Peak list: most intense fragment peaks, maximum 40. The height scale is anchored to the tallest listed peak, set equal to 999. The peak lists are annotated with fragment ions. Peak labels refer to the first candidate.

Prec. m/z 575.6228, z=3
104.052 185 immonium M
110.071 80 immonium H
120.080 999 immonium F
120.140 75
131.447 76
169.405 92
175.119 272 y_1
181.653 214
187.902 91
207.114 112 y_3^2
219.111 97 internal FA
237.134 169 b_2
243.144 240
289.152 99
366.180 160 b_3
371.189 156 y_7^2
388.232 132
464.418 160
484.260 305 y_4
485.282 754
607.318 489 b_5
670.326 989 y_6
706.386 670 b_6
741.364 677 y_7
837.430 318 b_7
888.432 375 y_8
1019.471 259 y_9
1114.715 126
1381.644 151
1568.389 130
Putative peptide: VHELQVMFAGEATHR (near certain, 99%)
Mods: none
Formula: C75H117N23O22S
Theoretical neutral mass: 1723.8464 Da
Mass error: +0.1 ppm
Backbone bonds with an ion: 10 of 14
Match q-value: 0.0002
Measured neutral mass: 1723.847 Da
Stretches of unproven order: V1-H2, L4-Q5, G10-E11, T13-H14

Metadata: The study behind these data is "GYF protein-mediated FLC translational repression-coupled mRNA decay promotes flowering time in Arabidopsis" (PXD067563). Sample origin: Arabidopsis thaliana. Seedling protein extract pulled down with GFP-Trap agarose, on-bead trypsin digestion, C18 ZipTip desalting, LC-MS/MS on Orbitrap Eclipse. The protease used was trypsin. Spectra were recorded on Orbitrap Eclipse using HCD fragmentation.